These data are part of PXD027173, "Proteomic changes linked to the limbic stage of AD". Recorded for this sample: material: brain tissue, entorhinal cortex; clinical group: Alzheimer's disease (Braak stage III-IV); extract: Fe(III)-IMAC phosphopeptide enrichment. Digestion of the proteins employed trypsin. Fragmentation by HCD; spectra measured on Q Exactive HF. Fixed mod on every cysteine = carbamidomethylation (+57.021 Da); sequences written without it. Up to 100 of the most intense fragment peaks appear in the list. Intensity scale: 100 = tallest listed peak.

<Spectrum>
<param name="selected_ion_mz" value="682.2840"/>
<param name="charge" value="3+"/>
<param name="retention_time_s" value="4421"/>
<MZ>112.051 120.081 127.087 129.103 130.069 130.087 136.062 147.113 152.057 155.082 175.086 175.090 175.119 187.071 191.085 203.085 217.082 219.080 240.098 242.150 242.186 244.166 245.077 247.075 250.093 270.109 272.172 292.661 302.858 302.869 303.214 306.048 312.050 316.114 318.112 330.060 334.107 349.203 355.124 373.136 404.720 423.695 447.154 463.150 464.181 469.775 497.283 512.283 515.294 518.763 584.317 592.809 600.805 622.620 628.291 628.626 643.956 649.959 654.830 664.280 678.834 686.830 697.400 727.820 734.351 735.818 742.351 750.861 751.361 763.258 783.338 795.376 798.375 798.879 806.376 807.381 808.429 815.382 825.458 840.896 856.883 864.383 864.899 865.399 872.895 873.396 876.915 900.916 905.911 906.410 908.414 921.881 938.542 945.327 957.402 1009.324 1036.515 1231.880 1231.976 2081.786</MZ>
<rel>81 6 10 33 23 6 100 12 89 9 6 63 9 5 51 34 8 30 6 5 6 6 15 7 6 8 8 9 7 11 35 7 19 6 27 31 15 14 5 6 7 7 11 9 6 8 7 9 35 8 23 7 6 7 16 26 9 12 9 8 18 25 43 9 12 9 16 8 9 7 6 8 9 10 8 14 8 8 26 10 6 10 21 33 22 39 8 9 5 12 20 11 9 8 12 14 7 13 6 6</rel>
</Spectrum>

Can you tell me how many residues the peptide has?
Residue count: 17.

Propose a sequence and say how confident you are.
MADEQGDM[+15.9949]DLQIS[+79.9663]PDRK 0.99

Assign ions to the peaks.
129.103: y1-H2O+ | 130.087: y1-NH3+ | 147.113: y1+ | 175.090: a2+ | 203.085: b2+ | 292.661: y5-H3PO4++ | 303.214: y2+ | 316.114: ADE internal | 318.112: b3+ | 349.203: y6-H3PO4++ | 355.124: DEQ-H2O internal | 373.136: DEQ internal | 447.154: b4+ | 469.775: y8-H3PO4++ | 497.283: y4-H2O+ | 515.294: y4+ | 518.763: y8++ | 584.317: y5-H3PO4+ | 600.805: y10-H3PO4++ | 664.280: y5-H2O+ | 686.830: y12-H3PO4++ | 697.400: y6-H3PO4+ | 735.818: y12++ | 750.861: y13-H3PO4++ | 751.361: y13-H3PO4++ 13C | 795.376: y6+ | 815.382: y14-H3PO4++ | 825.458: y7-H3PO4+ | 872.895: y15-H3PO4++ | 873.396: y15-H3PO4++ 13C | 906.410: y7-NH3+ | 908.414: y16-H3PO4++ | 921.881: y15++ | 938.542: y8-H3PO4+ | 945.327: b9-CH4SO+ | 957.402: y16++ | 1009.324: b9+ | 1036.515: y8+

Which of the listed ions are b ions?
b2, b3, b4 and b9.

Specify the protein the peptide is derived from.
Ankyrin-2 (ANK2, Q01484), residues 2115 to 2131.

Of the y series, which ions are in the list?
y1, y2, y4, y6, y8, y12, y15 and y16.

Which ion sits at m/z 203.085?
m/z 203.085 is labelled b2+, which refers to the first 2 residues (MA), charge 1+.